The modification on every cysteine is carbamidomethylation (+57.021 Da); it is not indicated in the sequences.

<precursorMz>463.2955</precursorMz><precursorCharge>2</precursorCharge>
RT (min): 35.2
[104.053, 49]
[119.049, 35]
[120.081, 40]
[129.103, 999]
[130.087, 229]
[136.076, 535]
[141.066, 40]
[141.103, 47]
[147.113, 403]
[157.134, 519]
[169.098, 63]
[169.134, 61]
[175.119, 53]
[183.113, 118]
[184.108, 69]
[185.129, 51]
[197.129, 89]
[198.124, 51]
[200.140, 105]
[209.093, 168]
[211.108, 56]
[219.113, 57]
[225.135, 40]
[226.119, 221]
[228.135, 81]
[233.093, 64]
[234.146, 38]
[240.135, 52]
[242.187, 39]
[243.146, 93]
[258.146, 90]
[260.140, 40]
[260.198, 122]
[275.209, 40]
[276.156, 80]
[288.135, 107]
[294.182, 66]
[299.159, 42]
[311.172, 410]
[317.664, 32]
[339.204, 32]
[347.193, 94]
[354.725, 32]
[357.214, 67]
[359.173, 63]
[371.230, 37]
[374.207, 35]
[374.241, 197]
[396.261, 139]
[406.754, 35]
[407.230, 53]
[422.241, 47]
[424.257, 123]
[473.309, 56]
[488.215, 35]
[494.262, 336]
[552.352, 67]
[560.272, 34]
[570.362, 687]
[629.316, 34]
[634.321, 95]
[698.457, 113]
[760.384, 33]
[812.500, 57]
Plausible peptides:
#1 INKPVNIK: 99%
PTMs: none
Elemental formula: C42H76N12O11
Precursor error: +0.9 ppm
Matched intensity: 49%
Bond coverage: 7 of 7
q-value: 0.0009
Protein: Putative alkyl hydroperoxide reductase F subunit (trxB, D5RDF1)
Residues: 463-470
Organism: Fusobacterium nucleatum
Interpreted peaks: y1-18 129.103, y5 570.362, int(PVN) 311.172, y1 147.113, y1-17 130.087, y3 374.241, int(PVNI) 424.257, y2 260.198, y6 698.457, a2 200.140, b2 228.135, y3-17 357.214, b5 552.352, y7 812.500, b2-17 211.108, y4 473.309, y2-18 242.187, y7^2+ 406.754, b3-17 339.204

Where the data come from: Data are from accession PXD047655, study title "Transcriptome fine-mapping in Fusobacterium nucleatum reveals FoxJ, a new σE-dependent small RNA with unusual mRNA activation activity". The specimen is from Fusobacterium nucleatum subsp. nucleatum ATCC 23726. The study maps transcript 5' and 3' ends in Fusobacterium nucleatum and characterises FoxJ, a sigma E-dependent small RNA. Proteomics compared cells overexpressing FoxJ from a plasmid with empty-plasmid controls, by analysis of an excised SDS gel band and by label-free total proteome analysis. Digestion protease: trypsin. The spectra come from Orbitrap Fusion, and fragmentation was by HCD.